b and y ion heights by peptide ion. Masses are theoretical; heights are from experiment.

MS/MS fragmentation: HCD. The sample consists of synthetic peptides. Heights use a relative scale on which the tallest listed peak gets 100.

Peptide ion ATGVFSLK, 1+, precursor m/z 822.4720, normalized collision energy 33
147.113 32 y_1
173.092 7 b_2
230.114 15 b_3
260.197 26 y_2
329.182 49 b_4
347.229 81 y_3
476.250 10 b_5
494.297 100 y_4
563.282 18 b_6
593.366 9 y_5
650.387 28 y_6
676.366 7 b_7
751.435 9 y_7

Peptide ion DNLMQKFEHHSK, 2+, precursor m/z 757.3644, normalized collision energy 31
147.113 5 y_1
230.077 100 b_2
234.145 29 y_2
343.161 79 b_3
371.204 38 y_3
474.202 14 b_4
508.263 24 y_4
520.767 4 y_8(2+)
572.266 3 b_9(2+)
586.287 18 y_9(2+)
602.260 7 b_5
637.305 13 y_5
640.796 11 b_10(2+)
642.830 18 y_10(2+)
684.312 21 b_11(2+)
699.851 24 y_11(2+)
730.355 3 b_6
784.374 38 y_6
877.424 10 b_7
912.469 35 y_7
1006.466 12 b_8
1040.527 23 y_8
1143.525 27 b_9
1171.568 26 y_9
1280.584 11 b_10
1284.652 4 y_10

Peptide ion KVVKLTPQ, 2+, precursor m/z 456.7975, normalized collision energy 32
147.076 17 y_1
228.171 10 b_2
244.129 100 y_2
327.239 6 b_3
345.177 16 y_3
383.763 3 b_7(2+)
455.334 3 b_4
568.418 3 b_5
586.356 9 y_5
669.466 14 b_6
685.424 28 y_6
784.493 11 y_7

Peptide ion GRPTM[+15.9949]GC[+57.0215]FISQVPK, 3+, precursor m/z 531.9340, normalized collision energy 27
147.113 8 y_1
214.130 12 b_2
244.166 64 y_2
280.136 4 b_5(2+)
308.647 8 b_6(2+)
336.208 5 y_6(2+)
343.234 12 y_3
388.663 39 b_7(2+)
409.742 2 y_7(2+)
412.230 6 b_4
462.197 43 b_8(2+)
471.293 6 y_4
518.739 21 b_9(2+)
558.325 100 y_5
559.266 11 b_5
562.255 2 b_10(2+)
616.287 17 b_6
626.284 4 b_11(2+)
671.409 69 y_6
675.818 6 b_12(2+)
690.836 7 y_12(2+)
776.318 27 b_7
818.477 60 y_7
923.386 34 b_8
978.508 5 y_8
1035.529 7 y_9

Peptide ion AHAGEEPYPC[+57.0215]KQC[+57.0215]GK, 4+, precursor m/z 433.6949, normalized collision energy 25
209.103 7 b_2
280.140 3 b_3
293.139 8 y_7(3+)
298.127 2 b_6(2+)
337.162 4 b_4
346.654 6 b_7(2+)
364.165 2 y_3
379.844 17 y_9(3+)
390.678 5 y_6(2+)
414.185 1 b_11(3+)
439.205 100 y_7(2+)
466.204 21 b_5
492.223 2 y_4
520.736 11 y_8(2+)
569.263 27 y_9(2+)
595.247 30 b_6
620.318 4 y_5
692.300 4 b_7
780.349 4 y_6
877.402 14 y_7

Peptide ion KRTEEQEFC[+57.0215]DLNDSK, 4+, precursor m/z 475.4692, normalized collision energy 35
147.113 44 y_1
234.145 80 y_2
285.203 4 b_2
322.672 5 b_5(2+)
349.172 42 y_3
386.701 25 b_6(2+)
451.222 82 b_7(2+)
463.215 100 y_4
515.294 8 b_4
524.757 45 b_8(2+)
576.299 42 y_5
644.336 24 b_5
662.285 52 b_10(2+)
691.326 55 y_6
772.395 24 b_6
851.356 8 y_7
901.437 46 b_7
1048.506 12 b_8

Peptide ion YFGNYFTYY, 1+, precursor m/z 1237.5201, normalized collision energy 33
311.139 100 b_2
345.145 33 y_2
368.160 33 b_3
482.203 84 b_4
645.267 66 b_5
792.335 13 b_6
893.383 11 b_7

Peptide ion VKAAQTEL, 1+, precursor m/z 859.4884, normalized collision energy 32
228.171 46 b_2
261.145 12 y_2
299.208 35 b_3
362.192 47 y_3
370.245 33 b_4
490.251 31 y_4
498.303 89 b_5
599.351 69 b_6
632.325 12 y_6
728.394 100 b_7
760.420 44 y_7

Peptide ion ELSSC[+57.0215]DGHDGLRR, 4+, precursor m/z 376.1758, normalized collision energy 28
175.119 15 y_1
243.134 2 b_2
251.166 32 y_4(2+)
251.809 2 y_6(3+)
270.816 9 y_7(3+)
308.680 12 y_5(2+)
309.158 4 y_8(3+)
362.502 41 y_9(3+)
377.209 10 y_6(2+)
391.512 43 y_10(3+)
405.720 86 y_7(2+)
420.523 20 y_11(3+)
463.234 96 y_8(2+)
501.326 16 y_4
543.249 100 y_9(2+)
586.765 32 y_10(2+)
616.353 3 y_5
630.281 6 y_11(2+)

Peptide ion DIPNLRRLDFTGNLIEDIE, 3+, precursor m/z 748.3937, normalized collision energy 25
148.060 22 y_1
229.118 6 b_2
261.145 10 y_2
376.171 2 y_3
505.214 3 y_4
547.309 1 b_9(2+)
671.367 1 b_11(2+)
756.900 12 b_13(2+)
813.442 43 b_14(2+)
869.984 37 b_15(2+)
934.505 24 b_16(2+)
992.018 100 b_17(2+)
1008.031 5 y_17(2+)
1048.560 27 b_18(2+)